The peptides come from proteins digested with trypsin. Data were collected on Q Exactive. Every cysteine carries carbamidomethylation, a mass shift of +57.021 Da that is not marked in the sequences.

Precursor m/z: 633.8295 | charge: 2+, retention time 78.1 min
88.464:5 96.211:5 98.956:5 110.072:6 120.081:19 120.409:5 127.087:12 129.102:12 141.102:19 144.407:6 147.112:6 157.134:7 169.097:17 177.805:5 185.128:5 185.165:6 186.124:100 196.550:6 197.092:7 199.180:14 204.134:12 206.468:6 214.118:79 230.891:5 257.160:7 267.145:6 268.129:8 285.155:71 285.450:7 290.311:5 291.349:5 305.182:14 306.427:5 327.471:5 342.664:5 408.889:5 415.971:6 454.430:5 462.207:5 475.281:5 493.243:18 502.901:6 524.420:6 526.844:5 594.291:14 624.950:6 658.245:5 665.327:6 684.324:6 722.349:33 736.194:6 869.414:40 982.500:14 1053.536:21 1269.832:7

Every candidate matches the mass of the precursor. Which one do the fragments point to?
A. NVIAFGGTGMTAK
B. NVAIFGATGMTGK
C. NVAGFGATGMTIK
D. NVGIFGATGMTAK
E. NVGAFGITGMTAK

Answer B: NVAIFGATGMTGK.

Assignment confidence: firm
Annotated peaks: 120.081: Imm-F, 129.102: y(1)-H2O, 147.112: y(1), 157.134: int. AI-CO, 185.128: int. AI, 186.124: a(2), 197.092: b(2)-NH3, 204.134: y(2), 214.118: b(2), 257.160: a(3), 267.145: b(3)-H2O, 268.129: b(3)-NH3, 285.155: b(3), 305.182: y(3), 493.243: y(5), 594.291: y(6), 665.327: y(7), 722.349: y(8), 869.414: y(9), 982.500: y(10), 1053.536: y(11)